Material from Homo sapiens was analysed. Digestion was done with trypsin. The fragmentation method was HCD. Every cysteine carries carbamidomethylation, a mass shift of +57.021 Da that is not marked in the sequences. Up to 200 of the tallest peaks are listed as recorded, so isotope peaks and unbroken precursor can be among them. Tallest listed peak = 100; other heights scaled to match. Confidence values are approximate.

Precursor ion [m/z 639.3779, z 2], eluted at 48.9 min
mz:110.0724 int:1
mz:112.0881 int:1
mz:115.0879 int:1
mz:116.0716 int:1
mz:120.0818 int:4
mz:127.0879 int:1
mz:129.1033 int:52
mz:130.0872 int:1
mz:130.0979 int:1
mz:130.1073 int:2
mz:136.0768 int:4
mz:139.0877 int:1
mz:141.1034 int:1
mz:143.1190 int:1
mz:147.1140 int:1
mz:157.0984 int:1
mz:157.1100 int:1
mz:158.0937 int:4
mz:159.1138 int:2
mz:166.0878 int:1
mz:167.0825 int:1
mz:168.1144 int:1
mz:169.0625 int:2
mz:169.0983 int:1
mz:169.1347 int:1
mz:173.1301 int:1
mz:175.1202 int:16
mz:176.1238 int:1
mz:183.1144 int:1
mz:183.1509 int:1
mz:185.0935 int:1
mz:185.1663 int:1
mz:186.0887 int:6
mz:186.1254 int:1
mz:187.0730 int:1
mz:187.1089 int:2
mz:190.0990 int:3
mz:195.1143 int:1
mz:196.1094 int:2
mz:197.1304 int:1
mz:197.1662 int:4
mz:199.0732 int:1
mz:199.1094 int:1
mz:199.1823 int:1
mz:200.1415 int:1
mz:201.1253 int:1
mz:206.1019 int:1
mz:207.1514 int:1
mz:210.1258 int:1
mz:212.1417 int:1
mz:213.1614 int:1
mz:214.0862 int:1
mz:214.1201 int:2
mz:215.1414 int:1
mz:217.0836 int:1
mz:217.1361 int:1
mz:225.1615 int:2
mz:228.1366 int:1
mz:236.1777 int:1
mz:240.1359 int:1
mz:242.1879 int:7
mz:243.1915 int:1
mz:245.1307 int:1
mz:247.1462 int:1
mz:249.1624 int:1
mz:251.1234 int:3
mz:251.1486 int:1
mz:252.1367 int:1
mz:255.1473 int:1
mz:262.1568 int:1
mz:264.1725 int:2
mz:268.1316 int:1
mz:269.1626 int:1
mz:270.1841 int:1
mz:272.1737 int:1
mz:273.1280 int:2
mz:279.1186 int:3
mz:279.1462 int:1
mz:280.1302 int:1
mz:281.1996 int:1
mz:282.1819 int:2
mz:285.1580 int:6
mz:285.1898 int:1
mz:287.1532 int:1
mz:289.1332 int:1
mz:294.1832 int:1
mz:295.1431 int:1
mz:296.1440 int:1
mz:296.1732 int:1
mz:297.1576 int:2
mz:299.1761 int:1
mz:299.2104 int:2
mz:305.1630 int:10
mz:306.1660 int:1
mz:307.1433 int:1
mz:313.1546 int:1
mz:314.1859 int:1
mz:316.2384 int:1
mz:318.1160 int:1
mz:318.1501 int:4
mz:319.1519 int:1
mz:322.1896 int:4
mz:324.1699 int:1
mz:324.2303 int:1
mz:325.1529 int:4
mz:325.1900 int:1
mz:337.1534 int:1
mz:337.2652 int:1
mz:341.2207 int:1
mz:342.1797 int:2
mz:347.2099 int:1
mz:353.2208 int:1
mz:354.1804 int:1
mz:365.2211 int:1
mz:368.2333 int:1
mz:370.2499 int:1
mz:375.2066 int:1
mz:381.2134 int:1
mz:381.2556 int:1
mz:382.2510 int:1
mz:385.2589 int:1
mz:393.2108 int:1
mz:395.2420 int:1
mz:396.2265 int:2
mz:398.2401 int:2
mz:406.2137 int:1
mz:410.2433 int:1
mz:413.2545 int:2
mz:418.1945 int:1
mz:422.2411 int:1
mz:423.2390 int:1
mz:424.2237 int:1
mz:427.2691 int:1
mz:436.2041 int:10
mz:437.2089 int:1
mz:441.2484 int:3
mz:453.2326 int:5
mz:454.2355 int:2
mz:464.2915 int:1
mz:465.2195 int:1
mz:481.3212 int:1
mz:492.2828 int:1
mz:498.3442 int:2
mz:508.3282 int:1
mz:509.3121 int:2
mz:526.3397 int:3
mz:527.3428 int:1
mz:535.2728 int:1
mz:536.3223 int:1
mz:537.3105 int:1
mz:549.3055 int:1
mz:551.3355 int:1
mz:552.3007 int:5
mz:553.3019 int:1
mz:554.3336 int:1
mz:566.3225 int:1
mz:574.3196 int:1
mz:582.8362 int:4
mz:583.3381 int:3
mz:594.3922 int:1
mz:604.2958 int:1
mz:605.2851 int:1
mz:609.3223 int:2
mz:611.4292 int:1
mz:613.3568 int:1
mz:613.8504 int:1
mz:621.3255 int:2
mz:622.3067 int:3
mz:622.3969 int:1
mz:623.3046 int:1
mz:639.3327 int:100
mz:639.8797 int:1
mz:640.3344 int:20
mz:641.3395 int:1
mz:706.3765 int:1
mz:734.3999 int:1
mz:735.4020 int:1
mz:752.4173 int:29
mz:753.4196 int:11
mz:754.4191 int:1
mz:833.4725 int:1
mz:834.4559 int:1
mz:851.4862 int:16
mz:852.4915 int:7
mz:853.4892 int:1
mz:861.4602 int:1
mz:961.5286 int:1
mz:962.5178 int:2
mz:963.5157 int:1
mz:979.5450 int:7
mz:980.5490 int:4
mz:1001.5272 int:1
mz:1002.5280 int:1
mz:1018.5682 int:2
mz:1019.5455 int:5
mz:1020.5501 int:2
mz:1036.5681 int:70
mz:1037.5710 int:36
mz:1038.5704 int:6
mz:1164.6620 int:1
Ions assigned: 175.1202 = y1 +R | 322.1896 = y2 +F | 453.2326 = y3 +M | 552.3007 = y4 +V | 752.4173 = y6 +LS | 851.4862 = y7 +V | 979.5450 = y8 +Q | 1036.5681 = y9 +G | 1164.6620 = y10 +K | 582.8362 = y10++ | 242.1879 = b2 +LK | 299.2104 = b3 +G | 427.2691 = b4 +Q | 526.3397 = b5 +V | 157.1100 = y1-H2O | 158.0937 = y1-NH3 | 305.1630 = y2-NH3 | 436.2041 = y3-NH3 | 535.2728 = y4-NH3 | 621.3255 = y5-H2O | 622.3067 = y5-NH3 | 734.3999 = y6-H2O | 833.4725 = y7-H2O | 834.4559 = y7-NH3 | 961.5286 = y8-H2O | 962.5178 = y8-NH3 | 1019.5455 = y9-NH3 | 574.3196 = y10-NH3++ | 225.1615 = b2-NH3 | 281.1996 = b3-H2O | 282.1819 = b3-NH3 | 410.2433 = b4-NH3 | 508.3282 = b5-H2O | 509.3121 = b5-NH3 | 622.3969 = b6-NH3 | 498.3442 = a5 | 159.1138 = SV-CO internal | 169.0983 = SV-H2O internal | 173.1301 = LS-CO internal | 183.1144 = LS-H2O internal | 185.1663 = VL-CO internal | 186.0887 = GQ internal | 186.1254 = KG internal | 187.1089 = SV internal | 200.1415 = QV-CO internal | 201.1253 = LS internal | 213.1614 = VL internal | 228.1366 = QV internal | 251.1234 = MF-CO internal | 279.1186 = MF internal | 285.1580 = GQV internal | 314.1859 = KGQ internal | 318.1501 = SVM internal | 341.2207 = QVL internal | 398.2401 = GQVL internal | 413.2545 = KGQV internal | 465.2195 = SVMF internal | 112.0881 = immonium R-NH3 | 120.0818 = immonium F | 176.1238 = y1 isotope | 243.1915 = b2 isotope | 306.1660 = y2-NH3 isotope | 319.1519 = SVM internal isotope | 437.2089 = y3-NH3 isotope | 454.2355 = y3 isotope | 527.3428 = b5 isotope | 553.3019 = y4 isotope | 583.3381 = y10++ isotope | 623.3046 = y5-NH3 isotope | 753.4196 = y6 isotope | 754.4191 = y6 2nd isotope | 852.4915 = y7 isotope | 853.4892 = y7 2nd isotope | 963.5157 = y8-NH3 isotope | 980.5490 = y8 isotope | 1020.5501 = y9-NH3 isotope | 1037.5710 = y9 isotope | 1038.5704 = y9 2nd isotope
Putative peptide: LKGQVLSVMFR
ID confidence: 99%
Modifications: none | Chemical formula: C58H100N16O14S | Calculated mass: 1276.7326 Da | Cleavages seen: 9 of 10 | Protein's organism: Homo sapiens | Observed mass: 1276.741 Da | Order not fixed by the main ion series: L6-S7